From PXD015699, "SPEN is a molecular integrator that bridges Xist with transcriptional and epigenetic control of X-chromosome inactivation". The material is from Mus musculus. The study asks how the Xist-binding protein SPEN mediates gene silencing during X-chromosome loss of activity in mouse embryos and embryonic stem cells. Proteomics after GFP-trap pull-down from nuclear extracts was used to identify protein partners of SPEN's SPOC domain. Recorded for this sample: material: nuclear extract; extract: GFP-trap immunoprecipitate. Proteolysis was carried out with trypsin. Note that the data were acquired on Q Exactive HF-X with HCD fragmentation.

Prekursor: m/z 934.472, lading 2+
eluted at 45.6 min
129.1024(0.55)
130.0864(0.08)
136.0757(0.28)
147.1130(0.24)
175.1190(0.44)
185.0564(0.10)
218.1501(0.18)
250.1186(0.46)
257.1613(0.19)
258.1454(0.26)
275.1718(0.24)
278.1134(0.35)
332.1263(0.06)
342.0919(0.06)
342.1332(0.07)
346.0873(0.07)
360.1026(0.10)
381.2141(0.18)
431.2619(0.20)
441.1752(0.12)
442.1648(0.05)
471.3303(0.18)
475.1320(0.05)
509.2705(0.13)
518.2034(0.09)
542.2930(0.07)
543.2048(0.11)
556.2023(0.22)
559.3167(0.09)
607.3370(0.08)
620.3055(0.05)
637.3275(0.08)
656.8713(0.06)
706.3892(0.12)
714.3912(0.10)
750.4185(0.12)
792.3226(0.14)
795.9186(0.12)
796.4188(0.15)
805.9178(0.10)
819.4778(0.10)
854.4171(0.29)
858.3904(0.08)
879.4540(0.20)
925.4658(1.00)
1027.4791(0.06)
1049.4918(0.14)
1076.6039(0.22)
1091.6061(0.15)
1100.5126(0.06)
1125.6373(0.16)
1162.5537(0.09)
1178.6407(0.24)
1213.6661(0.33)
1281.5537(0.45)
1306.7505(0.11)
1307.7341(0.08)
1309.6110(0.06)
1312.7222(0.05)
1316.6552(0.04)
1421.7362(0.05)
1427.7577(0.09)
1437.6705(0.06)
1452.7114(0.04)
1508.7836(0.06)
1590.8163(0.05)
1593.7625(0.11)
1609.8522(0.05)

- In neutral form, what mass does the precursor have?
  Result 1866.929 Da; calc: (m/z − 1.00728) × 2.

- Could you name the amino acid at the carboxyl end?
  Lysine [K].

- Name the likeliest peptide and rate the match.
  NYYDVHKELFQGVQK (prob. 0.99)

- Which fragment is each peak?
  129.1024 = y1-H2O, 130.0864 = y1-NH3, 136.0757 = imm(Y), 147.1130 = y1, 250.1186 = a2, 257.1613 = y2-H2O, 258.1454 = y2-NH3, 275.1718 = y2, 278.1134 = b2, 431.2619 = y4, 441.1752 = b3, 542.2930 = y5-NH3, 556.2023 = b4, 559.3167 = y5, 607.3370 = y10++, 656.8713 = y11++, 706.3892 = y6, 714.3912 = y12++, 792.3226 = b6, 795.9186 = y13++, 796.4188 = y13++ iso1, 819.4778 = y7, 925.4658 = parent-H2O++, 1076.6039 = y9, 1162.5537 = b9, 1213.6661 = y10, 1309.6110 = b10, 1312.7222 = y11, 1427.7577 = y12, 1437.6705 = b11, 1590.8163 = y13, 1593.7625 = b13

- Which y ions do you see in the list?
  y1, y2, y4, y5, y6, y7, y9, y10, y11, y12 and y13.